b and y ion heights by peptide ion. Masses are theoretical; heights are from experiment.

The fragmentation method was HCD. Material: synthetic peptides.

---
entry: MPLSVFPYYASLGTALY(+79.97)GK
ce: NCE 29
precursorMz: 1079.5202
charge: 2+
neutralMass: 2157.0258
x: [229.101,342.185,429.217,447.164,528.285,560.248,631.285,675.353,789.354,815.881,902.438,989.470,1060.507,1223.571,1386.634,1483.687,1630.755]
ab: [7,38,31,10,40,12,17,28,30,6,16,28,24,19,9,100,44]
annotation: ["b2","b3","b4","y3","b5","y4","y5","b6","y7","y14²⁺","y8","y9","y10","y11","y12","y13","y14"]

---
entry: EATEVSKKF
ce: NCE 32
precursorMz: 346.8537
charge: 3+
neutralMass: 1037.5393
x: [166.086,201.087,255.158,294.181,302.135,304.692,369.213,419.737,422.276,455.256,509.308,608.377,737.419]
ab: [36,25,12,100,6,13,8,18,23,3,70,57,23]
annotation: ["y1","b2","y4²⁺","y2","b3","y5²⁺","y6²⁺","y7²⁺","y3","y8²⁺","y4","y5","y6"]

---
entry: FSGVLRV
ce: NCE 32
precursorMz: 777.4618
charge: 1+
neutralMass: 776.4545
x: [235.108,274.187,292.129,387.271,391.198,504.282,660.383]
ab: [18,17,49,15,79,22,100]
annotation: ["b2","y2","b3","y3","b4","b5","b6"]

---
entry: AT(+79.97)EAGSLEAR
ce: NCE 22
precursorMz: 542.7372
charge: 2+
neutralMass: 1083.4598
x: [175.119,246.156,253.058,375.199,382.101,416.712,453.138,488.283,575.315,632.336,703.373,832.416]
ab: [9,20,18,18,10,8,25,17,19,100,87,50]
annotation: ["y1","y2","b2","y3","b3","y8²⁺","b4","y4","y5","y6","y7","y8"]

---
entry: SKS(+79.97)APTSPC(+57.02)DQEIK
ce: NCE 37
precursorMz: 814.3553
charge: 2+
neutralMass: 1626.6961
x: [147.113,216.134,260.197,389.239,445.208,517.298,587.774,632.325,889.408,976.440,1077.488,1174.541,1245.578]
ab: [22,100,19,4,5,26,6,14,94,33,22,79,18]
annotation: ["y1","b2","y2","y3","y7²⁺","y4","y10²⁺","y5","y7","y8","y9","y10","y11"]

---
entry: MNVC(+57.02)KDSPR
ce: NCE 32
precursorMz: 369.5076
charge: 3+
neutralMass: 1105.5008
x: [136.589,175.119,246.091,272.172,301.666,345.159,359.204,381.682,431.216,474.231,488.237,602.326,762.356]
ab: [2,42,14,34,8,4,100,63,13,94,11,57,88]
annotation: ["y2²⁺","y1","b2","y2","y5²⁺","b3","y3","y6²⁺","y7²⁺","y4","y8²⁺","y5","y6"]

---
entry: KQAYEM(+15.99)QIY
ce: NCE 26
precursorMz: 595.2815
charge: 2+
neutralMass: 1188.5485
x: [182.081,257.161,295.165,328.198,384.173,423.224,448.203,491.261,504.745,570.259,620.304,767.339,862.365,895.398,1008.482]
ab: [36,2,15,8,24,3,41,19,13,2,15,26,1,100,33]
annotation: ["y1","b2","y2","b3","b6²⁺","y3","b7²⁺","b4","b8²⁺","y4","b5","b6","y6","b7","b8"]